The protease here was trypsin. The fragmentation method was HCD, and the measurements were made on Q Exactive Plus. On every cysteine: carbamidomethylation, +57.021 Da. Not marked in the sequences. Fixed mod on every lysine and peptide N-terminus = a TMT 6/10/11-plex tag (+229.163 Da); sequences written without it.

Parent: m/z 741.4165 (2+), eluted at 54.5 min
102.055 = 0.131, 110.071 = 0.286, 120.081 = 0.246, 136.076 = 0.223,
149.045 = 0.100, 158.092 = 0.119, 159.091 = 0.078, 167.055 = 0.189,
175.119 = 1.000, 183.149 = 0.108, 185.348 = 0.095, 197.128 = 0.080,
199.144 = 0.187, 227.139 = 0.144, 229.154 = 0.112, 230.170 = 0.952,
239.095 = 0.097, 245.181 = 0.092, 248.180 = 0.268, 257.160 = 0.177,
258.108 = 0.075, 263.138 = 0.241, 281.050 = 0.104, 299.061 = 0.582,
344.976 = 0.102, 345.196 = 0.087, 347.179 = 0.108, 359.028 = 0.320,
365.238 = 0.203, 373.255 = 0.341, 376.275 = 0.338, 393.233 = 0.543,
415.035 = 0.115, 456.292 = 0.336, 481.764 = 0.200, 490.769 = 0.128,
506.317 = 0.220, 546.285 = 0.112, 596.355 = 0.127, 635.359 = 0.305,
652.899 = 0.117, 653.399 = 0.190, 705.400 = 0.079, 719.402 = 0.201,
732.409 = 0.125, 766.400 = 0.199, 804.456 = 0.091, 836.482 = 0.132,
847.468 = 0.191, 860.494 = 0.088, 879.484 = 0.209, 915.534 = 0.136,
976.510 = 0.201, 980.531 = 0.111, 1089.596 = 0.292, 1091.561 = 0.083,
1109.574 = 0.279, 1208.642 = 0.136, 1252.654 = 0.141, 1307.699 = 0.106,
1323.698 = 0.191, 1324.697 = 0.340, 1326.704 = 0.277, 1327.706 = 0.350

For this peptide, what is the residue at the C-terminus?
Arginine, R.

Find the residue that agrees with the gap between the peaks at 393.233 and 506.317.
Taking the difference yields 113.084, in agreement with leucine or isoleucine (L/I), residue mass 113.084.

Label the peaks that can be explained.
175.119  y1
373.255  y3
847.468  y7
976.510  y8
1089.596  y9
393.233  b1
506.317  b2
635.359  b3
766.400  b4
879.484  b5
980.531  b6
1109.574  b7
1208.642  b8
1307.699  b9
158.092  y1-NH3
257.160  y2-NH3
1091.561  b7-H2O
365.238  a1
732.409  prec-H2O 2+
102.055  imm(E)
136.076  imm(Y)
230.170  intact tag

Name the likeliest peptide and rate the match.
YLEMLTEVVR [confident, 99%]

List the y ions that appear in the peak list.
y1, y3, y7, y8 and y9.

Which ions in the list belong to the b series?
b1, b2, b3, b4, b5, b6, b7, b8 and b9.

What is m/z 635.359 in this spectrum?
That peak, m/z 635.359, is b3: the first 3 residues (YLE), charge 1+.